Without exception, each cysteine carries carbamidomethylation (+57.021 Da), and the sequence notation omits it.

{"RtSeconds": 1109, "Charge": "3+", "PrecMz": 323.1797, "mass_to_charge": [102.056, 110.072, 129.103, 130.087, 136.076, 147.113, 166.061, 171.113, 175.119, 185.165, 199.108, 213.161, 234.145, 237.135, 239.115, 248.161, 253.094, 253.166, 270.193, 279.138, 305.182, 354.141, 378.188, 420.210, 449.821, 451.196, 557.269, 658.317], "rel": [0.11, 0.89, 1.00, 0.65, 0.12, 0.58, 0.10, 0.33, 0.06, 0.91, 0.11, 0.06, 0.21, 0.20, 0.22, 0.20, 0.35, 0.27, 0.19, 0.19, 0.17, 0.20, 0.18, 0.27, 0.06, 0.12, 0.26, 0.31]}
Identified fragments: y1-H2O (129.103); a2 (185.165); imm(H) (110.072); y1-NH3 (130.087); y1 (147.113); internal HD (253.094); internal PT-CO (171.113); y6 (658.317); y4 (420.210); y5 (557.269); internal TH (239.115); y2 (234.145); internal THD (354.141); y5(2+) (279.138); y7(2+) (378.188); y3 (305.182); internal PTHD (451.196); internal PT (199.108); b2 (213.161)
Interpretation: VLPTHDASK
How sure: very high, 99%
Chemical formula: C42H70N12O14 | Theoretical neutral mass: 966.5134 Da | Protein match: Filamin A (FLNA, F7BH02) | Protein's organism: Equus caballus | Observed mass: 966.517 Da | Order not fixed by the main ion series: V1-L2

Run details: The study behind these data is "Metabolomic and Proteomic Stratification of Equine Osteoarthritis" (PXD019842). This sample is of Equus caballus origin. The protease here was trypsin. MS used: Q Exactive.